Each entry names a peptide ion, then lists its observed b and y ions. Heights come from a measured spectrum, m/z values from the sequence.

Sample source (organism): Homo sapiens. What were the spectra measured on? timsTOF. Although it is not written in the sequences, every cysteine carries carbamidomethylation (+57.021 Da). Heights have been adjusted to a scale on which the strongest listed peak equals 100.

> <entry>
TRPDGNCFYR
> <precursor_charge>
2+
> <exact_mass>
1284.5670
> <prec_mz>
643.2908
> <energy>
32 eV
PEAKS
258.156 / 25 <b2>
338.182 / 48 <y2>
355.209 / 35 <b3>
470.236 / 97 <b4>
527.257 / 24 <b5>
641.300 / 31 <b6>
645.281 / 43 <y4>
801.331 / 15 <b7>
816.346 / 71 <y6>
948.399 / 37 <b8>
1028.425 / 100 <y8>
1111.463 / 16 <b9>
$$$$

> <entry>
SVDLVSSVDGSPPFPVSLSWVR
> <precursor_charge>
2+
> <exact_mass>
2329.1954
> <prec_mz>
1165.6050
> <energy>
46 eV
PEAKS
302.135 / 100 <b3>
415.219 / 62 <b4>
460.267 / 42 <y3>
514.287 / 63 <b5>
547.299 / 61 <y4>
601.319 / 22 <b6>
688.351 / 43 <b7>
747.415 / 50 <y6>
787.420 / 60 <b8>
902.447 / 24 <b9>
943.536 / 58 <y8>
1046.500 / 53 <b11>
1143.553 / 64 <b12>
1284.710 / 51 <y11>
1387.674 / 43 <b14>
1428.763 / 50 <y13>
1543.790 / 25 <y14>
$$$$

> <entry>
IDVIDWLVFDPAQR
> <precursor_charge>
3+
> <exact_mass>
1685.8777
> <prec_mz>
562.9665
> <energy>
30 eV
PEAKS
229.118 / 100 <b2>
303.178 / 62 <y2>
328.187 / 60 <b3>
471.267 / 64 <y4>
473.261 / 26 <y8^2>
556.298 / 41 <b5>
586.294 / 35 <y5>
733.363 / 99 <y6>
742.377 / 26 <b6>
832.431 / 81 <y7>
855.461 / 27 <b7>
945.515 / 29 <y8>
1131.595 / 87 <y9>
$$$$